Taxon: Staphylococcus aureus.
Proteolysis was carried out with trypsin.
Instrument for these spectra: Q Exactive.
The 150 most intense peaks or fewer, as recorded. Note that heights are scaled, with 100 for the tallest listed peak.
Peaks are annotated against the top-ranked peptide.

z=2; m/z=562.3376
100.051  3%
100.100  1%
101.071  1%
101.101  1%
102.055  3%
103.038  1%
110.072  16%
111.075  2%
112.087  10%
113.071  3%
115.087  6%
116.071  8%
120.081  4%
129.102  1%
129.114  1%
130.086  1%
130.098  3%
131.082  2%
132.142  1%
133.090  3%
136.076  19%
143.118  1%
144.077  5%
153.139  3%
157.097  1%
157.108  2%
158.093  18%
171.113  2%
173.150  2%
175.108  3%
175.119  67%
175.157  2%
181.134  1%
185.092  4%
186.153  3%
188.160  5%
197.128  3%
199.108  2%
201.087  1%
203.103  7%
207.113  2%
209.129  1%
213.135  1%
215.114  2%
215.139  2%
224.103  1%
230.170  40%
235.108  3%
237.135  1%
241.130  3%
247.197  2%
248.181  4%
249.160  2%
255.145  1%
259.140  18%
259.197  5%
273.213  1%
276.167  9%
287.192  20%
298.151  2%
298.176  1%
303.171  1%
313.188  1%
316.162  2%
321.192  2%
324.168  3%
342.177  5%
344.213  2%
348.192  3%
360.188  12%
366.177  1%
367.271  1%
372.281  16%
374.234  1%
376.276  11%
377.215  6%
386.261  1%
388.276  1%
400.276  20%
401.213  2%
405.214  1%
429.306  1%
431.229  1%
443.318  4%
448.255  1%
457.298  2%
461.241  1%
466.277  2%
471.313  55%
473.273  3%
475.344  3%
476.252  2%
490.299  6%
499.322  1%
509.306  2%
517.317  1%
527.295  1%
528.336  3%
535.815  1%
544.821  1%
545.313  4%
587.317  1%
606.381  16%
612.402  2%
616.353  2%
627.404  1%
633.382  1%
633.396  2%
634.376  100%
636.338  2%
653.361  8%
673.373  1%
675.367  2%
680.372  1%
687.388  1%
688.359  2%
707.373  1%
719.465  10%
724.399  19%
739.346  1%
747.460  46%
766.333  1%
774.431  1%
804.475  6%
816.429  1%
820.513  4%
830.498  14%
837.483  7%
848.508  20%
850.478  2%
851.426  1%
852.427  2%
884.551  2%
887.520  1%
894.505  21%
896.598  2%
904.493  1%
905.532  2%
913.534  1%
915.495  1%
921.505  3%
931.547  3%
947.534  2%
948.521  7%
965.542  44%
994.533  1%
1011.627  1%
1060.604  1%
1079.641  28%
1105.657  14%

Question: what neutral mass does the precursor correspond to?
Using (m/z − 1.00728) × 2, the mass is 1122.661 Da.

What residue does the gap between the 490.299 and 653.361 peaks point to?
Subtraction gives 163.062, which matches the residue mass of tyrosine (Y) (163.063).

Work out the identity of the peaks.
- y1, 175.119
- y2, 276.167
- y3, 377.215
- y4, 490.299
- y5, 653.361
- y6, 724.399
- y7, 837.483
- b1, 287.192
- b2, 400.276
- b3, 471.313
- b4, 634.376
- b5, 747.460
- b6, 848.508
- y1-H2O, 157.108
- y1-NH3, 158.093
- y2-NH3, 259.140
- y3-NH3, 360.188
- y4-NH3, 473.273
- y5-NH3, 636.338
- y6-NH3, 707.373
- b6-H2O, 830.498
- b7-H2O, 931.547
- a1, 259.197
- a2, 372.281
- a3, 443.318
- a4, 606.381
- a5, 719.465
- a6, 820.513
- internal TT-CO, 175.108
- internal TT-H2O, 185.092
- internal LT-H2O, 197.128
- internal TT, 203.103
- internal AY-CO, 207.113
- internal LT, 215.139
- internal AY, 235.108
- internal IAY, 348.192
- imm R-NH3, 112.087
- imm R, 129.114
- imm Y, 136.076
- tag ion, 230.170

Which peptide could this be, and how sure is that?
(tmt)-GIAYLTTR
Match confidence: almost certain
Other contenders: none found

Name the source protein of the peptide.
Lysostaphin resistance protein A (lyrA, Q99RT8), residues 254 to 261.

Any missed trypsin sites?
No.